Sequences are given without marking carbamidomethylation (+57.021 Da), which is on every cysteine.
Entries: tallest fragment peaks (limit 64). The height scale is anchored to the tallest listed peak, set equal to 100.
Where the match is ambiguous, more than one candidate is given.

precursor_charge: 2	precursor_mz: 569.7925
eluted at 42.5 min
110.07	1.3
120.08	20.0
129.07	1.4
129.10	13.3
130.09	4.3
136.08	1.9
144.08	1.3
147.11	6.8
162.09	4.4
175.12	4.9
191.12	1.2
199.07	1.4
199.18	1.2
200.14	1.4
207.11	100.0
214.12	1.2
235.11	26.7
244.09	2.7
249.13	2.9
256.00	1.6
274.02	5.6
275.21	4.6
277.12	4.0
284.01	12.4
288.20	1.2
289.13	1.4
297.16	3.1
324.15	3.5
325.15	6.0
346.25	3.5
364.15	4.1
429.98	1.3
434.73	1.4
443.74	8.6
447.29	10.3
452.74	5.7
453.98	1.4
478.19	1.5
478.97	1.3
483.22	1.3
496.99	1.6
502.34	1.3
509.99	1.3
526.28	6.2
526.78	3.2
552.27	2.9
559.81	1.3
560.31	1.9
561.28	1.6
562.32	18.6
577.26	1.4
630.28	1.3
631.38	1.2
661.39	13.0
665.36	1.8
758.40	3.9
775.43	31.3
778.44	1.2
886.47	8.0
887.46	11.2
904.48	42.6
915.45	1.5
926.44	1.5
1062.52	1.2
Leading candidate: SFENVDTAKK
Confidence in the match: very high
Mass error: +3.4 ppm
Share of listed intensity explained: 80%
Bond coverage: 9 of 9
From protein: Gamma-tubulin complex component 5 (TUBGCP5, Q96RT8)
Measured neutral mass: 1137.570 Da
Residues the ladder does not order: none
Peak identities:
110.07	1.3 "none"
120.08	20.0 "imm. F"
129.07	1.4 "none"
129.10	13.3 "y1-H2O"
130.09	4.3 "y1-NH3"
136.08	1.9 "none"
144.08	1.3 "none"
147.11	6.8 "y1"
162.09	4.4 "none"
175.12	4.9 "none"
191.12	1.2 "none"
199.07	1.4 "none"
199.18	1.2 "none"
200.14	1.4 "internal AK"
207.11	100.0 "a2"
214.12	1.2 "internal NV"
235.11	26.7 "b2"
244.09	2.7 "internal EN"
249.13	2.9 "internal FE-CO"
256.00	1.6 "none"
274.02	5.6 "none"
275.21	4.6 "y2"
277.12	4.0 "internal FE"
284.01	12.4 "none"
288.20	1.2 "none"
289.13	1.4 "none"
297.16	3.1 "none"
324.15	3.5 "none"
325.15	6.0 "none"
346.25	3.5 "y3"
364.15	4.1 "b3"
429.98	1.3 "none"
434.73	1.4 "none"
443.74	8.6 "y8-H2O^2"
447.29	10.3 "y4"
452.74	5.7 "y8^2"
453.98	1.4 "none"
478.19	1.5 "none"
478.97	1.3 "none"
483.22	1.3 "none"
496.99	1.6 "none"
502.34	1.3 "none"
509.99	1.3 "none"
526.28	6.2 "y9^2"
526.78	3.2 "none"
552.27	2.9 "none"
559.81	1.3 "none"
560.31	1.9 "none"
561.28	1.6 "parent-NH3^2"
562.32	18.6 "y5"
577.26	1.4 "b5"
630.28	1.3 "none"
631.38	1.2 "none"
661.39	13.0 "y6"
665.36	1.8 "none"
758.40	3.9 "none"
775.43	31.3 "y7"
778.44	1.2 "none"
886.47	8.0 "y8-H2O"
887.46	11.2 "y8-NH3"
904.48	42.6 "y8"
915.45	1.5 "none"
926.44	1.5 "none"
1062.52	1.2 "none"

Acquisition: organism=Homo sapiens. Fragmentation by HCD.